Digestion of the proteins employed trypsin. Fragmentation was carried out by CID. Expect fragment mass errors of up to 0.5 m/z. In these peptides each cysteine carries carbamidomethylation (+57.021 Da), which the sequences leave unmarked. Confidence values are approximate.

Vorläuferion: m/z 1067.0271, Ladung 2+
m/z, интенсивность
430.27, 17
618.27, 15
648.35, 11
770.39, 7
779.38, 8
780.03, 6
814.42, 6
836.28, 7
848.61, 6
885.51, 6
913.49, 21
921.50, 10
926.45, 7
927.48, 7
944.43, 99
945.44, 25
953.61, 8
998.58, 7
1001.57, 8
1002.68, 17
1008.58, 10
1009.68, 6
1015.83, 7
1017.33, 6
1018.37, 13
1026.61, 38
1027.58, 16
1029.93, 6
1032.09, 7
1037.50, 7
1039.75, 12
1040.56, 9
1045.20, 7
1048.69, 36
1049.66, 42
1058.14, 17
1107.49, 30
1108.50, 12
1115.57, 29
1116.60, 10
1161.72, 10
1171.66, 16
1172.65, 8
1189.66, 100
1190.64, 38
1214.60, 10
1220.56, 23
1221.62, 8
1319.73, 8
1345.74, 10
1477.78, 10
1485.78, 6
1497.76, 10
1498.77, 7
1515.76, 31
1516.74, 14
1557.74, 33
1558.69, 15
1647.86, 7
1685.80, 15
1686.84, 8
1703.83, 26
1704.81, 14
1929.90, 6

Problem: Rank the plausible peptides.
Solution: ERAEGISAVLYPNDSTPEGK [99%]

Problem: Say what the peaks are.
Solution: y4+ (430.27), y6+ (618.27), y9+ (944.43), y10+ (1107.49), y11+ (1220.56), y12+ (1319.73), y14+ (1477.78), y16+ (1647.86), y19++ (1002.68), b8+ (814.42), b9+ (913.49), b10+ (1026.61), b11+ (1189.66), b14+ (1515.76), b16+ (1703.83), b18+ (1929.90), y9-H2O+ (926.45), b10-H2O+ (1008.58), b11-H2O+ (1171.66), b14-H2O+ (1497.76), b16-H2O+ (1685.80), a9+ (885.51), a10+ (998.58), precursor-H2O++ (1058.14), y9+ iso1 (945.44), b10+ iso1 (1027.58), y10+ iso1 (1108.50), b11+ iso1 (1190.64), y11+ iso1 (1221.62), b14+ iso1 (1516.74), b16+ iso1 (1704.81)

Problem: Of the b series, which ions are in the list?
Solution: b8, b9, b10, b11, b14, b16 and b18.

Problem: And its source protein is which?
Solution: Alpha-1,4 glucan phosphorylase (PHOA, Q2VA40), residues 303 to 322.

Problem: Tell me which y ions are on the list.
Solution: y4, y6, y9, y10, y11, y12, y14, y16 and y19.